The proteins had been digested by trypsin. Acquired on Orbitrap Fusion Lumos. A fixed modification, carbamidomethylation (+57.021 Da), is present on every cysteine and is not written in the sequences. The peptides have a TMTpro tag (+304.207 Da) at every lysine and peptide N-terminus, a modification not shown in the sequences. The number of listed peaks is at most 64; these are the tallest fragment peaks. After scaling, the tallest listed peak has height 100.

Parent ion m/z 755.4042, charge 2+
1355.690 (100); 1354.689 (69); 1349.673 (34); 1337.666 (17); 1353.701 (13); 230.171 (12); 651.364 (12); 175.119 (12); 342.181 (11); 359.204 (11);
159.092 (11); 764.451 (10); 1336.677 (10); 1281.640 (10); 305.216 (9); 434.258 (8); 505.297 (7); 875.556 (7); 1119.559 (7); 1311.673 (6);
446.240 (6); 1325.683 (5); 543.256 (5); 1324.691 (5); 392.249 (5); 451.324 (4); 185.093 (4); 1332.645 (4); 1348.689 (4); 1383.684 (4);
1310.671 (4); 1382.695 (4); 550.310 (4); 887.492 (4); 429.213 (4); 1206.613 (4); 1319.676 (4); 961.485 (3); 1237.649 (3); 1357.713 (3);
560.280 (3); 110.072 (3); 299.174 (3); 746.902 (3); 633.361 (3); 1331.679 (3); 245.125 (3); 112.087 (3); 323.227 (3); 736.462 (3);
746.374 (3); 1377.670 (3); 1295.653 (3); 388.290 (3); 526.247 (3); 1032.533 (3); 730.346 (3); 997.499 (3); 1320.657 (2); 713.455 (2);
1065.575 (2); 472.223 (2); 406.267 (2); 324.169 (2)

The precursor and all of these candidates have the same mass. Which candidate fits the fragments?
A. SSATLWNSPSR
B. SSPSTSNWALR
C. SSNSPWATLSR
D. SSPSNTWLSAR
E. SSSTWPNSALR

Answer: A, SSATLWNSPSR.

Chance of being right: 99%
Fragment matches: y1 (175.119) | y3 (359.204) | y4 (446.240) | y5 (560.280) | b1 (392.249) | b4 (651.364) | b5 (764.451) | y2-17 (245.125) | y3-17 (342.181) | y4-17 (429.213) | y5-17 (543.256) | b4-18 (633.361) | imm. R-17 (112.087) | imm. W (159.092) | cleaved tag (305.216)